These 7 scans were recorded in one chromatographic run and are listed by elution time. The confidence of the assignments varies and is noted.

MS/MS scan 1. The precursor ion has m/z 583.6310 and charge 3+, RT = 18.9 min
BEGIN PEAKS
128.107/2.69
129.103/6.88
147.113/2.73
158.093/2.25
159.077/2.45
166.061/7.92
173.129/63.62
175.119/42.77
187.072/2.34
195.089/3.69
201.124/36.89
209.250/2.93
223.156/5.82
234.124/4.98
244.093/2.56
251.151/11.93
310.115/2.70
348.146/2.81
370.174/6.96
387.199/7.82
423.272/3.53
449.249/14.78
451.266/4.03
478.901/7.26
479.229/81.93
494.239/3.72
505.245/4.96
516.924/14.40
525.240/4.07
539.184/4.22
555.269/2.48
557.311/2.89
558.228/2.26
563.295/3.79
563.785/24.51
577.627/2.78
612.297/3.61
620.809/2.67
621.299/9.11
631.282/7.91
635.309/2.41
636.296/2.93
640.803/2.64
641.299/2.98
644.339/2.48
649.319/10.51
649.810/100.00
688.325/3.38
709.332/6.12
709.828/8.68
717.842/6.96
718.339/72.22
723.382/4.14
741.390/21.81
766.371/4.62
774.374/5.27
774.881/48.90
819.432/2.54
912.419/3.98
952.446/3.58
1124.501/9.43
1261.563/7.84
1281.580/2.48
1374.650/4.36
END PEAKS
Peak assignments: y1 +R 175.119; y3 +PD 387.199; y5 +GI 557.311; y6 +S 644.339; y7 +P 741.390; y8(2+) +R 449.249; y10(2+) +ND 563.785; y11(2+) +D 621.299; y12(2+) +G 649.810; y13(2+) +H 718.339; y13(3+) 479.229; y14(2+) +I 774.881; y14(3+) 516.924; b2 +TV 201.124; b4 +IH 451.266; y1-NH3 158.093; y3-NH3 370.174; y7-H2O 723.382; y10-NH3(2+) 555.269; y11-H2O(2+) 612.297; y12-NH3 1281.580; y12-H2O(2+) 640.803; y12-NH3(2+) 641.299; y13-H2O(2+) 709.332; y13-NH3(2+) 709.828; y14-NH3(2+) 766.371; a2 173.129; a4 423.272; prec-H2O(3+) 577.627; int(HG) 195.089; int(IH-CO) 223.156; int(IH) 251.151; int(HGD) 310.115
Best match: TVIHGDNDRPSGIPDR
ID confidence: medium

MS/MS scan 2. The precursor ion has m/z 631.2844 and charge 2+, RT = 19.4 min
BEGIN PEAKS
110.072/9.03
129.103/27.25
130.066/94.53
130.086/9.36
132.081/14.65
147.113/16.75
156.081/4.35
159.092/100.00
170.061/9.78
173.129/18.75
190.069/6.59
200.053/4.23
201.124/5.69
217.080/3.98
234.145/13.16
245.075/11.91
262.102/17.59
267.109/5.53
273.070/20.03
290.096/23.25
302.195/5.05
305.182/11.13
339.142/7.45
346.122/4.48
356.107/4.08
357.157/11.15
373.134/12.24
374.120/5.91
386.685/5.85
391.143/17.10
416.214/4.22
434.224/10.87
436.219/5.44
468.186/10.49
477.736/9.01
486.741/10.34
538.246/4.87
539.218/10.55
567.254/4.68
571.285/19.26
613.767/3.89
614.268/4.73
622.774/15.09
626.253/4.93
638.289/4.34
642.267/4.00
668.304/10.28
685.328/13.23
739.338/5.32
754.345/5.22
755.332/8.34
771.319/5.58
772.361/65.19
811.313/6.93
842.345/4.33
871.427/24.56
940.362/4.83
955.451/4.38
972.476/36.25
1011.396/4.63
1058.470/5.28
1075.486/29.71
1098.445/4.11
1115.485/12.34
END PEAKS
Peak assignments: y1 +K 147.113; y2 +S 234.145; y3 +A 305.182; y4 +E 434.224; y5 +H 571.285; y6 +N 685.328; y7 +S 772.361; y7(2+) 386.685; y8 +V 871.427; y8(2+) 436.219; y9 +T 972.476; y9(2+) 486.741; y10 +C 1075.486; y10(2+) 538.246; b2 +WC 290.096; b3 +T 391.143; y1-H2O 129.103; y1-NH3 130.086; y4-H2O 416.214; y6-NH3 668.304; y7-H2O 754.345; y7-NH3 755.332; y9-NH3 955.451; y9-H2O(2+) 477.736; b3-H2O 373.134; b7-NH3 811.313; b8-NH3 940.362; b9-NH3 1011.396; a2 262.102; prec-NH3(2+) 622.774; int(TV-CO) 173.129; int(TV) 201.124; int(HE) 267.109; int(SNH) 339.142; int(SNHE) 468.186; H immonium 110.072; W immonium 159.092
Best match: WCTVSNHEASK
ID confidence: high

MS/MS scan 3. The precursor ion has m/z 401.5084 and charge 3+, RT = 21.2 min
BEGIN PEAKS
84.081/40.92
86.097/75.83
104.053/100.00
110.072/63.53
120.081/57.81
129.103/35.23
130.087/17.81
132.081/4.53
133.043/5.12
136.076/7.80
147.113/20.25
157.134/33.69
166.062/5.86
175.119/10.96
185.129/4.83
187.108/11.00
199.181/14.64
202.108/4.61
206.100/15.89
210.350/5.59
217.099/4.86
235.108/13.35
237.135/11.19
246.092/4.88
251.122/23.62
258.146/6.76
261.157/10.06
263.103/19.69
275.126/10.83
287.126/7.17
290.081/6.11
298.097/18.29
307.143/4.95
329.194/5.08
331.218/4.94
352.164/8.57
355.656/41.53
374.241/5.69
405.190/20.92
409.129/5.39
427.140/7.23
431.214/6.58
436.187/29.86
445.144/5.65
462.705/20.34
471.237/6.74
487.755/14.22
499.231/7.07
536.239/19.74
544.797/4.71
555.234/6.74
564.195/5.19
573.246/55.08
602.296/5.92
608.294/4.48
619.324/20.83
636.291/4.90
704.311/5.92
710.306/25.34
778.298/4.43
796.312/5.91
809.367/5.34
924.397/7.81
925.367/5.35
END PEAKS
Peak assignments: y1 +K 147.113; y3 +C(+57.02)E 436.187; y4 +H 573.246; y4(2+) 287.126; y5 +H 710.306; y5(2+) 355.656; y6 +V 809.367; y6(2+) 405.190; y7 +D 924.397; y7(2+) 462.705; y8(2+) +F 536.239; y1-H2O 129.103; y1-NH3 130.087; y2-H2O 258.146; y4-H2O 555.234; a2 251.122; int(FD-CO) 235.108; int(VH) 237.135; int(FD) 263.103; int(HH) 275.126; int(C(+57.02)E) 290.081; int(HC(+57.02)) 298.097; int(DVH) 352.164; int(HC(+57.02)E-H2O) 409.129; int(HC(+57.02)E) 427.140; int(FDVH) 499.231; K-NH3 immonium 84.081; M immonium 104.053; H immonium 110.072; F immonium 120.081; C(cam) immonium 133.043
Best match: MFDVHHC(+57.02)EK
ID confidence: high

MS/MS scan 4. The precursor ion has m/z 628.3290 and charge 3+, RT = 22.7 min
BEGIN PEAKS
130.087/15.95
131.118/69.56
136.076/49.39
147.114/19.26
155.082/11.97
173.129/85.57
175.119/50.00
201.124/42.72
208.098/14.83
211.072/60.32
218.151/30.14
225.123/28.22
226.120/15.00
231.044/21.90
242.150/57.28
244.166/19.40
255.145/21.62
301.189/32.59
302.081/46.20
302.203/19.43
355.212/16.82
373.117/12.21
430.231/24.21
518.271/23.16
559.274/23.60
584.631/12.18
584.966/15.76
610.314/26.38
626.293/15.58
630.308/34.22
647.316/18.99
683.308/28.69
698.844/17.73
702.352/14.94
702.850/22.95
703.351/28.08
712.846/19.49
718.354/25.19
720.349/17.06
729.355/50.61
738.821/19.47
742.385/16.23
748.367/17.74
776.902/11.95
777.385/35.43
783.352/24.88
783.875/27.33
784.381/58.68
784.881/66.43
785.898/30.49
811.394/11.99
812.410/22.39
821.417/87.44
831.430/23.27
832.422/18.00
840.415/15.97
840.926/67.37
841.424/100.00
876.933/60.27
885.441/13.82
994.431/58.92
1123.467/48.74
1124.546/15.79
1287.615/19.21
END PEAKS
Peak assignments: y1 +K 147.114; y2 +A 218.151; y3 +H 355.212; y4 +Y 518.271; y5 +E 647.316; y6 +A 718.354; y7 +L 831.430; y14(2+) 729.355; y15(2+) +L 785.898; y16(2+) +A 821.417; y17(2+) +Q 885.441; b2 +LQ 242.150; y1-NH3 130.087; y2-NH3 201.124; y14-H2O(2+) 720.349; y15-H2O(2+) 776.902; y15-NH3(2+) 777.385; y16-H2O(2+) 812.410; y17-NH3(2+) 876.933; b2-NH3 225.123; b13-NH3(2+) 610.314; Y immonium 136.076
Best match: LQALKED(-18.01)GGASLAEYHAK
ID confidence: low
Other candidates: LQALKEDGGAS(-18.01)LAEYHAK [very low]; LQALKE(-18.01)DGGASLAEYHAK [very low]
The doubt is over which residue is modified.

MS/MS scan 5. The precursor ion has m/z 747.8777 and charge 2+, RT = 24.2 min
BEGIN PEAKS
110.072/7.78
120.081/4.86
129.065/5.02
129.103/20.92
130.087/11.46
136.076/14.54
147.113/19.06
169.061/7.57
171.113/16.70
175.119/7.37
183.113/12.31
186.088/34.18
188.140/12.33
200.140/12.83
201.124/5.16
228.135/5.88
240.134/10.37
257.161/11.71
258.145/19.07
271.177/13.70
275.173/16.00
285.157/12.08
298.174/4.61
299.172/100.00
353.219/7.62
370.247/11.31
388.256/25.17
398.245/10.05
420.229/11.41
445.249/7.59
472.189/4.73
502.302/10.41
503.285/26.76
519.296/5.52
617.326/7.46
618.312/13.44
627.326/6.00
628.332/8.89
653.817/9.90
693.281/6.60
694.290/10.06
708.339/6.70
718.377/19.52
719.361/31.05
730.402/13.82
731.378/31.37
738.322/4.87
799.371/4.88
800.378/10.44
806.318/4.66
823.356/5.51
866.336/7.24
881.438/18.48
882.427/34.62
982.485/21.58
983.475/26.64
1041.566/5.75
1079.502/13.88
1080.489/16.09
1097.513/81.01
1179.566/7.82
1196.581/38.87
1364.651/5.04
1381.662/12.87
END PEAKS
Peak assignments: y1 +K 147.113; y2 +Q 275.173; y3 +L 388.256; y4 +N(+0.98) 503.285; y5 +D 618.312; y6 +T 719.361; y7 +Y 882.427; y8 +T 983.475; y9 +N 1097.513; y10 +V 1196.581; y12 +GQ 1381.662; b2 +IG 171.113; b3 +Q 299.172; b4 +V 398.245; y1-H2O 129.103; y1-NH3 130.087; y2-H2O 257.161; y2-NH3 258.145; y3-H2O 370.247; y9-H2O 1079.502; y9-NH3 1080.489; y10-NH3 1179.566; y11-H2O(2+) 653.817; y12-NH3 1364.651; a3 271.177; int(GQ) 186.088; int(QV-CO) 200.140; int(QV) 228.135; int(GQV) 285.157; Y immonium 136.076
Best match: IGQVNTYTDN(+0.98)LQK
ID confidence: fairly high
Other candidates: IGQVN(+0.98)TYTDNLQK [very low]
The doubt is over which residue is modified.

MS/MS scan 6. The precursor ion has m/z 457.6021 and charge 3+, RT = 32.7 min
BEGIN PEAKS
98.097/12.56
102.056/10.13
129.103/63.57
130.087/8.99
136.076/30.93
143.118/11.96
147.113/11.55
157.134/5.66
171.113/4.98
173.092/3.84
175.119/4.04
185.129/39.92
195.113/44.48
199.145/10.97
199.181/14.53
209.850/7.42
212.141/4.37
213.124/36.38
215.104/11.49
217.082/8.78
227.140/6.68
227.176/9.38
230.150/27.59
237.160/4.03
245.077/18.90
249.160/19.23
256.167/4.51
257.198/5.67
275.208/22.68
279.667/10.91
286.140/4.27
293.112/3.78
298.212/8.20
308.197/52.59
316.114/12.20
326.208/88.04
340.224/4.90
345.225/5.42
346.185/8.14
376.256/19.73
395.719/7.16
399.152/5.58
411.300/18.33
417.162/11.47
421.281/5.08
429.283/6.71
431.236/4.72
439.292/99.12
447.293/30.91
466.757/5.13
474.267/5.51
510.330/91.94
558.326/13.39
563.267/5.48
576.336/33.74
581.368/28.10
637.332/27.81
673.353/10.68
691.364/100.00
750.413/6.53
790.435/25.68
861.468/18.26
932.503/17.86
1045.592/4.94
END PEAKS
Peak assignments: y1 +K 147.113; y2 +K 275.208; y3 +T 376.256; y4 +A 447.293; y5 +E 576.336; y6 +D 691.364; y6(2+) 346.185; y7 +V 790.435; y7(2+) 395.719; y8 +A 861.468; y8(2+) 431.236; y9 +A 932.503; y9(2+) 466.757; y10 +L 1045.592; b2 +(+26.02)-VS 213.124; b3 +L 326.208; b4 +L 439.292; b5 +A 510.330; b6 +A 581.368; y1-H2O 129.103; y1-NH3 130.087; y2-H2O 257.198; y4-H2O 429.283; y5-H2O 558.326; y5-H2O(2+) 279.667; y6-H2O 673.353; b2-H2O 195.113; b3-H2O 308.197; b4-H2O 421.281; a1 98.097; a2 185.129; a3 298.212; a4 411.300; int(AV-CO) 143.118; int(AV) 171.113; int(AT) 173.092; int(LL-CO) 199.181; int(TK-H2O) 212.141; int(VD) 215.104; int(DE-CO) 217.082; int(LL) 227.176; int(TK) 230.150; int(DE) 245.077; int(LAA) 256.167; int(AVD) 286.140; int(DEA) 316.114; int(DEAT) 417.162; E immonium 102.056
Best match: (+26.02)-VSLLAAVDEATKK
ID confidence: fairly high

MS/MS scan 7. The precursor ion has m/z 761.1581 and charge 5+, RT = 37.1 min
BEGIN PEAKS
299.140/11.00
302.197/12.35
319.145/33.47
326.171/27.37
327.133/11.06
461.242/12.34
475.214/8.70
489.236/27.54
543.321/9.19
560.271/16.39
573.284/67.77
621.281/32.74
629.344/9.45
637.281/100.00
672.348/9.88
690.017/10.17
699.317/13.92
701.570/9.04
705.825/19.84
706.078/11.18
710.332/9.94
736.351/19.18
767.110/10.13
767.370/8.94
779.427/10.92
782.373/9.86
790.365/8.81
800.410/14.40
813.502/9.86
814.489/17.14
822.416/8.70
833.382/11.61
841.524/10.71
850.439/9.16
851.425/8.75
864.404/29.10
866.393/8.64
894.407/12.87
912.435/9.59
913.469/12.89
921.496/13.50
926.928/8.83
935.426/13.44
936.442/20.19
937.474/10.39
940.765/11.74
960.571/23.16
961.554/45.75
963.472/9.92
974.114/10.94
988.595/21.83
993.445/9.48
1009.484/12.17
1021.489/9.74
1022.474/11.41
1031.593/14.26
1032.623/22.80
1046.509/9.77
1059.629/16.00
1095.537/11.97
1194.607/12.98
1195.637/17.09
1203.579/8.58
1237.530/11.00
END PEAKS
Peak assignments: y5 637.281; y5(2+) 319.145; y6 +V 736.351; y7 +Q 864.404; y8 +V 963.472; b5 629.344; b17(2+) 1009.484; b20(3+) +HVD 790.365; b21(3+) +E 833.382; y5-CH4SO 573.284; y6-CH4SO 672.348; y7-CH4SO 800.410; y9-H2O 1046.509; b16-H2O(2+) 926.928
Best match: GKWEKPFEAEHTSVEDFHVDEHTTVQVPM(+15.99)MSR isolated at M+2
ID confidence: low
Other candidates: GKWEKPFEAEHTSVEDFHVDEHTTVQVPMM(+15.99)SR isolated at M+2 [low]; GKWEKPFEAEHTSVEDFHVDEHTTVQVP(+15.99)MMSR isolated at M+2 [very low]
The doubt is over which residue is modified.

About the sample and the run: This sample is of Ursus arctos arctos origin. Plasma proteomics of wild subadult Scandinavian brown bears sampled during hibernation (winter) and in the active state (summer). Paired winter and summer samples from the same bears allow identification of proteins linked to hibernation physiology. Sample conditions: material: blood plasma (EDTA); extract: 50K MWCO filter permeate. Proteins were proteolysed with trypsin. MS/MS on Q Exactive HF, fragmentation by HCD.